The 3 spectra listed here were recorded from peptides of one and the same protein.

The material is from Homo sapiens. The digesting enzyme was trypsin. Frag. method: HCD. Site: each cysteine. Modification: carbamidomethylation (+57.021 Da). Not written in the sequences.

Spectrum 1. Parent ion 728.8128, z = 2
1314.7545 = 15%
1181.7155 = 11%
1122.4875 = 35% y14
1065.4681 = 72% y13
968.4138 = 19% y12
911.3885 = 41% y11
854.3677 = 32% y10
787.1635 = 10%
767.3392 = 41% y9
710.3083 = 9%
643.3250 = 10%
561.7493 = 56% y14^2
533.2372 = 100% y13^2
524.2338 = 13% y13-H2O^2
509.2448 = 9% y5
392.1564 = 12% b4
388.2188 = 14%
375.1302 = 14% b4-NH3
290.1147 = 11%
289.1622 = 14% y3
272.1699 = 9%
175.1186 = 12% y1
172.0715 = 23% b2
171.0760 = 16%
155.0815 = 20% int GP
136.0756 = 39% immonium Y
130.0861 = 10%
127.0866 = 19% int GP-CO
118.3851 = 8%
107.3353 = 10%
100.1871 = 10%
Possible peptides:
  GNYGPGGSGGSGGYGGR (prob. 99%)

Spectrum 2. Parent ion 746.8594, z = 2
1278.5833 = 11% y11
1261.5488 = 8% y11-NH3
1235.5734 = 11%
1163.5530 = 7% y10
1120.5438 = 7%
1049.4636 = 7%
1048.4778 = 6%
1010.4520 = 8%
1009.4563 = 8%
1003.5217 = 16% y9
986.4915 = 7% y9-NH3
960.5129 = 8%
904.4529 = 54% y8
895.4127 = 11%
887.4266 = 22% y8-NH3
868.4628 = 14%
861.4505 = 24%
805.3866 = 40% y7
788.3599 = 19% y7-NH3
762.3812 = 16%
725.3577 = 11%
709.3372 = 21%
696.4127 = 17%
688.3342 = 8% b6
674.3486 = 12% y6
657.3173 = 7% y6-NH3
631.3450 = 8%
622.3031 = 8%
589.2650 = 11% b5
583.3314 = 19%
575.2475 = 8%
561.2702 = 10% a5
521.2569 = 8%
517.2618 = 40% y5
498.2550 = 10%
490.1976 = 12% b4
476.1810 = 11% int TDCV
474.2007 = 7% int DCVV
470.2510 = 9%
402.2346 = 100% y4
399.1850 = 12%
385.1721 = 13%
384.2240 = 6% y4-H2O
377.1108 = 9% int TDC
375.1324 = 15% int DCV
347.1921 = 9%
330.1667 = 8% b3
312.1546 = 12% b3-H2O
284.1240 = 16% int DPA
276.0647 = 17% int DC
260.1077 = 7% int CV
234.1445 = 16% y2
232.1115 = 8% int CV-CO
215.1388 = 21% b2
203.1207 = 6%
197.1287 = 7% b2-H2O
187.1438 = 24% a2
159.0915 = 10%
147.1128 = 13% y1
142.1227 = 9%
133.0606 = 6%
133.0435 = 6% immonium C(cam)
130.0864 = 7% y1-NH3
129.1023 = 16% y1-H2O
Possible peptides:
  LTDCVVMR[+0.9840]DPASK (prob. 90%)

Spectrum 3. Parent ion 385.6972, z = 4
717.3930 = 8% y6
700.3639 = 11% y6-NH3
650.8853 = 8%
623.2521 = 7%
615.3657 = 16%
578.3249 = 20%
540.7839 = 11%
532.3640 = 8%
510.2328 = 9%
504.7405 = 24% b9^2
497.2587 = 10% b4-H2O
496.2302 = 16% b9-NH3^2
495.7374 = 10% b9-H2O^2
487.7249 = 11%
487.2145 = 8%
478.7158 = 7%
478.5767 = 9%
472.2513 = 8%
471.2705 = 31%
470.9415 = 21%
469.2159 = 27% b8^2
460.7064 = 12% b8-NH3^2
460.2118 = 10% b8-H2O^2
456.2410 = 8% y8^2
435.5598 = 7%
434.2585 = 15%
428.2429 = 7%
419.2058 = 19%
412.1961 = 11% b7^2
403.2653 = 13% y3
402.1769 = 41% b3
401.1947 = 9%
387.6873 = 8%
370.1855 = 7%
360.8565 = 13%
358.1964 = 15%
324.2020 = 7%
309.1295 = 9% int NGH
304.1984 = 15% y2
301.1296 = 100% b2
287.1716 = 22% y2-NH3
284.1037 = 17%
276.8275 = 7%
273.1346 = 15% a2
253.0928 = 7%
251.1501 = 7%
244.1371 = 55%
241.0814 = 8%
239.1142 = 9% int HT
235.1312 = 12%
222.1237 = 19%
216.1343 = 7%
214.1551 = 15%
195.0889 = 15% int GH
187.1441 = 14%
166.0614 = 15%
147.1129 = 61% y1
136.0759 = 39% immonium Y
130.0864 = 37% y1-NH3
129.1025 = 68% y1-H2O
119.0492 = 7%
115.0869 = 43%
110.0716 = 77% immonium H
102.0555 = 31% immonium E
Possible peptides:
  YHTINGHNAEVR[+0.9840]K (prob. 90%)

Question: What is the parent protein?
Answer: Heterogeneous nuclear ribonucleoproteins A2/B1 (HNRNPA2B1, P22626).

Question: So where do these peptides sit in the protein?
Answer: LTDCVVMRDPASK (47-59), YHTINGHNAEVRK (174-186), GNYGPGGSGGSGGYGGR (334-350).

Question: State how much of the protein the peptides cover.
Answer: The coverage comes to 43 of 353 residues, or 12%.